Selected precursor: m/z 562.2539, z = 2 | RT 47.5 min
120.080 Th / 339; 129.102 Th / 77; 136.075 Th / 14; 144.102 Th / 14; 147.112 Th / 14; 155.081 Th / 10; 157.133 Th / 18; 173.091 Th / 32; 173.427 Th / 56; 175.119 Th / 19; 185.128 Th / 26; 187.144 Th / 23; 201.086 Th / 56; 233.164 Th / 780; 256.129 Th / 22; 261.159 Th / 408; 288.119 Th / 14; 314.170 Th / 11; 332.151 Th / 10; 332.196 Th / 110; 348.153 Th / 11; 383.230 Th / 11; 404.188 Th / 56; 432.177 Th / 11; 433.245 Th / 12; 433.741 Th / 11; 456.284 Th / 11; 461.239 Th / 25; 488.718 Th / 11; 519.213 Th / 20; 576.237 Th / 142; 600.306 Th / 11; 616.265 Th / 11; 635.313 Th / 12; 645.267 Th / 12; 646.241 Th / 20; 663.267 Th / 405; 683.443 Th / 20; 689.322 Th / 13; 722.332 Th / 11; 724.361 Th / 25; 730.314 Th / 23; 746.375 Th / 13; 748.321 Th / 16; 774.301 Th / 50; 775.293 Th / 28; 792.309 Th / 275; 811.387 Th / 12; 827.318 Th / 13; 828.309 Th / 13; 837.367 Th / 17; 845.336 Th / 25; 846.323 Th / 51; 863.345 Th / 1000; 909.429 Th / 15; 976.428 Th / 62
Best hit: FLAESGDRND
Certainty: 99%
Modified residues: none; Molecular formula: C46H70N14O19; Precursor error: -0.8 ppm; Matched intensity: 87%; Bonds covered: 7 of 9; Protein's organism: Enterocloster citroniae; Neutral mass: 1122.493 Da; Residues the ladder does not order: R8-D10
Peak labels:
120.080 Th / 339 (immonium F); 129.102 Th / 77 (?); 136.075 Th / 14 (?); 144.102 Th / 14 (?); 147.112 Th / 14 (?); 155.081 Th / 10 (?); 157.133 Th / 18 (internal LA-CO); 173.091 Th / 32 (internal AE-CO); 173.427 Th / 56 (?); 175.119 Th / 19 (?); 185.128 Th / 26 (internal LA); 187.144 Th / 23 (?); 201.086 Th / 56 (internal AE); 233.164 Th / 780 (a2); 256.129 Th / 22 (?); 261.159 Th / 408 (b2); 288.119 Th / 14 (internal AES); 314.170 Th / 11 (internal LAE); 332.151 Th / 10 (?); 332.196 Th / 110 (b3); 348.153 Th / 11 (?); 383.230 Th / 11 (?); 404.188 Th / 56 (y3); 432.177 Th / 11 (y8++); 433.245 Th / 12 (a4); 433.741 Th / 11 (?); 456.284 Th / 11 (?); 461.239 Th / 25 (b4); 488.718 Th / 11 (y9++); 519.213 Th / 20 (y4); 576.237 Th / 142 (y5); 600.306 Th / 11 (?); 616.265 Th / 11 (?); 635.313 Th / 12 (?); 645.267 Th / 12 (?); 646.241 Th / 20 (y6-NH3); 663.267 Th / 405 (y6); 683.443 Th / 20 (?); 689.322 Th / 13 (?); 722.332 Th / 11 (?); 724.361 Th / 25 (?); 730.314 Th / 23 (?); 746.375 Th / 13 (?); 748.321 Th / 16 (?); 774.301 Th / 50 (y7-H2O); 775.293 Th / 28 (?); 792.309 Th / 275 (y7); 811.387 Th / 12 (?); 827.318 Th / 13 (?); 828.309 Th / 13 (?); 837.367 Th / 17 (?); 845.336 Th / 25 (y8-H2O); 846.323 Th / 51 (y8-NH3); 863.345 Th / 1000 (y8); 909.429 Th / 15 (?); 976.428 Th / 62 (y9)

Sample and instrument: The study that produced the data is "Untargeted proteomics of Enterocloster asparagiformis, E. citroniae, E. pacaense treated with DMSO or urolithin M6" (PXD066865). Sample conditions: material: cell lysate; treatment: vehicle (DMSO); time: 4 h. The protease here was trypsin. Instrument of acquisition: Orbitrap Fusion.